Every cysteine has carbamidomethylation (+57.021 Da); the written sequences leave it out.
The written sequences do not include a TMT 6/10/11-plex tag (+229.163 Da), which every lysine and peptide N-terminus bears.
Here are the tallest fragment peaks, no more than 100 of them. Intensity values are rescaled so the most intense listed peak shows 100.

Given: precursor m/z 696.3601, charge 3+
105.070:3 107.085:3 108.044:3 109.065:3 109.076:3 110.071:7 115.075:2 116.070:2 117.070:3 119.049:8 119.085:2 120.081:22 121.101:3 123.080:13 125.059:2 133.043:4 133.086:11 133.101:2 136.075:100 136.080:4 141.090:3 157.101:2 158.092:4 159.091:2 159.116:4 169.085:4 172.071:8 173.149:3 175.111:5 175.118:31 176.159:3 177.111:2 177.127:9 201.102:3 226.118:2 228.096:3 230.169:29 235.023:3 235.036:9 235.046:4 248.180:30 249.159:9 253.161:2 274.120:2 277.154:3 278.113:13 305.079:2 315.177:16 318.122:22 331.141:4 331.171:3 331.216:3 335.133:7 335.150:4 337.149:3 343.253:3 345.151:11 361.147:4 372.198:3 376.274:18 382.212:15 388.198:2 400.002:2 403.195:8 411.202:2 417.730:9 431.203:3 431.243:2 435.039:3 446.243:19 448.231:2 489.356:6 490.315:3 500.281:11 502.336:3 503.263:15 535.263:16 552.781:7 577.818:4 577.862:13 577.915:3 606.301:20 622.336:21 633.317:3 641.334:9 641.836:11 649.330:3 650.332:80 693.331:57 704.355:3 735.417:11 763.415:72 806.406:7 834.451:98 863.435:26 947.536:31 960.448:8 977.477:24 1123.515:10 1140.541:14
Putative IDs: {"TDGFLALYNGLSASLCR": "secure"}
Mods: only the fixed ones | Molecular formula: C89[13C]4H148N23[15N]O28S | Mass error: -6.5 ppm | Bonds covered: 15 of 16 | From protein: Mitochondrial dicarboxylate carrier (Slc25a10, Q9QZD8) | Residues: 53-69 | Observed mass: 2086.058 Da | Stretches of unproven order: G10-L11
Peaks accounted for: 120.081 (F immonium); 133.043 (C(cam) immonium); 136.075 (Y immonium); 158.092 (y1-NH3); 172.071 (internal NG); 175.118 (y1); 230.169 (whole tag); 249.159 (internal LY-CO); 274.120 (internal LC); 277.154 (internal LY); 278.113 (internal YN); 318.122 (y2-NH3); 331.216 (b1); 335.133 (internal YNG); 335.150 (y2); 431.203 (y3-NH3); 446.243 (b2); 448.231 (y3); 503.263 (b3); 535.263 (y4); 606.301 (y5); 622.336 (a4); 650.332 (b4); 693.331 (y6); 735.417 (a5); 763.415 (b5); 834.451 (b6); 863.435 (y8); 947.536 (b7); 960.448 (y9-NH3); 977.477 (y9); 1123.515 (y10-NH3); 1140.541 (y10)

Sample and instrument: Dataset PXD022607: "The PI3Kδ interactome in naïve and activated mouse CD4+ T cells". The origin of the sample is Mus musculus. Sample details: material: CD4+ T cell blasts; extract: streptavidin affinity purification; mixed: p110δ-AviTag vs control pull-down, unstimulated vs TCR-stimulated. The digestion used trypsin. Instrument and fragmentation method: Q Exactive Plus, HCD.